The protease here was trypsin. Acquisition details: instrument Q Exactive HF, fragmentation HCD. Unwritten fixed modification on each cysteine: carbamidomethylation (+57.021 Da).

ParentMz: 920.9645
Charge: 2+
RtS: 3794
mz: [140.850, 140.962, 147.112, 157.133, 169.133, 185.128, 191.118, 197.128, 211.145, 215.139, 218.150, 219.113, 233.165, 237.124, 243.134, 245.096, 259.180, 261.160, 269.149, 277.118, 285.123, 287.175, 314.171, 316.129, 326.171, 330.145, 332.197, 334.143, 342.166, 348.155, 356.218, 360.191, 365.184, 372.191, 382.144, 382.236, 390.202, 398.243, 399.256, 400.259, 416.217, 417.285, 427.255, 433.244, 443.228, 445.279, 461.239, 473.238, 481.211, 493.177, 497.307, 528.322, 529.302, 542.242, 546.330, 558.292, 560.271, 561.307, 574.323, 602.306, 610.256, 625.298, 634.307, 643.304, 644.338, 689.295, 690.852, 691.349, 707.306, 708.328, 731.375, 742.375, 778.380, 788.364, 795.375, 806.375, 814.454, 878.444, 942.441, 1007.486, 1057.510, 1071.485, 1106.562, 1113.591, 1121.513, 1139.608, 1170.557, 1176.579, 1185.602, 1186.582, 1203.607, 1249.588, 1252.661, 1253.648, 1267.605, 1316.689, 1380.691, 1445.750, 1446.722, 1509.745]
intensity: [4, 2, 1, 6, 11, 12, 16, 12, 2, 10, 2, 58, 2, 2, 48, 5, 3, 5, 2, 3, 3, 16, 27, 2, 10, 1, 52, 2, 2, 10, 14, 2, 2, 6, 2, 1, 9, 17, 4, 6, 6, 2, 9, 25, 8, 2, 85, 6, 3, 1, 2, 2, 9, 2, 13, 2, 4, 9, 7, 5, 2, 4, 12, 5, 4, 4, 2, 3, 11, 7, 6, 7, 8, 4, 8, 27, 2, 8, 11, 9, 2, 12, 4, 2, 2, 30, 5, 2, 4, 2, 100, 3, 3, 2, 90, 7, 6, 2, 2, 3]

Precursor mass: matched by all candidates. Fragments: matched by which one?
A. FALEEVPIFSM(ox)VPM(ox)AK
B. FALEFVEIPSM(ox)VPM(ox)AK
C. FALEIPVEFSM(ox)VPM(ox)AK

Pick C, FALEIPVEFSM(ox)VPM(ox)AK. Totals of matched b and y ions: 13 for A, 12 for B and 17 for C.

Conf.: 0.99
Fragment ions: 1203.607 -> y11-CH4SO, 1267.605 -> y11, 461.239 -> b4, 219.113 -> b2, 332.197 -> b3, 243.134 -> internal LE, 314.171 -> internal ALE, 433.244 -> a4, 398.243 -> y4-CH4SO, 191.118 -> a2, 356.218 -> internal LEI, 546.330 -> a5, 634.307 -> y11^2+, 185.128 -> internal AL, 1071.485 -> y9, 197.128 -> internal PV, 707.306 -> internal PVEFSM(ox), 169.133 -> internal PV-CO, 942.441 -> y8, 326.171 -> internal PVE, 348.155 -> y3-NH3, 215.139 -> internal LE-CO, 427.255 -> internal ALEI, 561.307 -> y5, 1007.486 -> y9-CH4SO, 443.228 -> b4-H2O, 795.375 -> y7, 878.444 -> y8-CH4SO, 574.323 -> b5, 1316.689 -> y12-CH4SO, 473.238 -> internal PVEF, 157.133 -> internal AL-CO, 731.375 -> y7-CH4SO, 1380.691 -> y12, 1170.557 -> y10, 602.306 -> y11-CH4SO^2+, 245.096 -> internal PM(ox), 1106.562 -> y10-CH4SO, 560.271 -> internal PVEFS, 625.298 -> y11-H2O^2+, 1249.588 -> y11-H2O, 1509.745 -> y13, 691.349 -> y12^2+ isotope, 481.211 -> internal FSM(ox)V, 277.118 -> internal EF, 690.852 -> y12^2+, 497.307 -> y5-CH4SO, 218.150 -> y2, 365.184 -> y3, 382.144 -> internal FSM(ox), 211.145 -> internal IP, 334.143 -> internal SM(ox)V, 147.112 -> y1